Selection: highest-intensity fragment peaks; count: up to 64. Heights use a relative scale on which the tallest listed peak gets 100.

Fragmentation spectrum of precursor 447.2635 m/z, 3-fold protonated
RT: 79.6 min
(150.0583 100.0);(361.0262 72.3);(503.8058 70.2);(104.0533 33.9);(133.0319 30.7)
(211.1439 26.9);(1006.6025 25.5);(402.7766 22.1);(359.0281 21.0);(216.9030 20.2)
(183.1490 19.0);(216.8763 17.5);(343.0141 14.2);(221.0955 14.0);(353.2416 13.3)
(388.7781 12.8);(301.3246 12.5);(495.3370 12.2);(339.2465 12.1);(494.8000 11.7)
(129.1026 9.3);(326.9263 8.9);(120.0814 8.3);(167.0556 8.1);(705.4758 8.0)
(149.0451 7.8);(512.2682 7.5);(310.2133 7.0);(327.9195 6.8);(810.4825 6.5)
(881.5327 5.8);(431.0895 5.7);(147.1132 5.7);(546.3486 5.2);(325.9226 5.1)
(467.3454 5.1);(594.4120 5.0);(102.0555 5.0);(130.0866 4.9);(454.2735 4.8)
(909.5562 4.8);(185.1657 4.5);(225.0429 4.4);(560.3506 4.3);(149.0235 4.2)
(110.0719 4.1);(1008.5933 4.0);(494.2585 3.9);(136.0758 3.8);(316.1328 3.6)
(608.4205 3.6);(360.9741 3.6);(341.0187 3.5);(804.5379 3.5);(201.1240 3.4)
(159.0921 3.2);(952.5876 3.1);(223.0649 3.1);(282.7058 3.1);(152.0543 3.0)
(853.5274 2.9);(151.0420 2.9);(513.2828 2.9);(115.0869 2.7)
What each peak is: y1 150.0583, y2 221.0955, b4 495.3370, b6 705.4758, b6^2 353.2416, b7 804.5379, b7^2 402.7766, b9 1006.6025, b9^2 503.8058, b10^2 560.3506, b9-18^2 494.8000, a4 467.3454, int(PI-28) 183.1490, int(PI) 211.1439, int(PLV) 310.2133, int(PLVSD) 512.2682, immonium M 104.0533
ID: RKPIPLVSDLAM
Estimated probability: 0.99
PTMs: none | Theoretical neutral mass: 1338.7693 Da | Intensity explained: 49% | Bond coverage: 6 of 11 | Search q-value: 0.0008 | Protein match: Protein unc-13 homolog A (Unc13a, Q4KUS2) | Organism: Mus musculus | Observed mass: 1338.769 Da | Peptide ends: one end was not made by the enzyme

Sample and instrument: Sample: Mus musculus. Conditions of this sample: strain: C57BL/10J; extract: SDS lysate, MED FASP LysC and trypsin digest. The proteins had been digested by trypsin. Recorded with HCD fragmentation (instrument: Q Exactive HF).